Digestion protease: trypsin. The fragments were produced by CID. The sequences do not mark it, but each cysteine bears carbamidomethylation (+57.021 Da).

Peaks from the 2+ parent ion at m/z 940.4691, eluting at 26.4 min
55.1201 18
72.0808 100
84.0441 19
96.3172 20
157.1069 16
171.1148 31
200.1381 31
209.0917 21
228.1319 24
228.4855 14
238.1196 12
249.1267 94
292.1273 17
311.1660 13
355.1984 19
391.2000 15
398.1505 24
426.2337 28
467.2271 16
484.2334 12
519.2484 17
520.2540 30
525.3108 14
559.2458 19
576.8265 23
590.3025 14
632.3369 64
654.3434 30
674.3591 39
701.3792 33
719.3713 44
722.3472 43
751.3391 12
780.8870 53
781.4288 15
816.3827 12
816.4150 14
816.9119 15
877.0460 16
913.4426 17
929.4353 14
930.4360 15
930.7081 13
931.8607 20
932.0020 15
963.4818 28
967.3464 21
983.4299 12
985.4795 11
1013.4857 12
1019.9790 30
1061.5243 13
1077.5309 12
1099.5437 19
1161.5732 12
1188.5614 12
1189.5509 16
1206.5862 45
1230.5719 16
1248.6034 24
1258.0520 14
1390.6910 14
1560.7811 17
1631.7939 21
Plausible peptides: {"QVYQISPFNEPTGVAVM": "very likely"}
PTMs: none; Elemental formula: C85H130N20O26S; Precursor mass error: +2.7 ppm; Intensity explained: 49%; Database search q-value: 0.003; Measured neutral mass: 1878.924 Da; Termini: one end was not made by the enzyme; Order taken from the database: Q1-V2, P11-V14, V16-M17
What each peak is: 72.0808: immonium V, 84.0441: immonium E-H2O, 200.1381: a2, 228.1319: b2, 249.1267: y2, 292.1273: int(YQ), 355.1984: int(PTGV), 391.2000: b3, 426.2337: int(QISP), 519.2484: b4, 632.3369: b5, 674.3591: y7, 719.3713: b6, 816.4150: b7, 963.4818: b8, 1077.5309: b9, 1161.5732: y11, 1188.5614: b10-H2O, 1189.5509: b10-NH3, 1206.5862: b10, 1230.5719: y12-H2O, 1248.6034: y12, 1560.7811: b14, 1631.7939: b15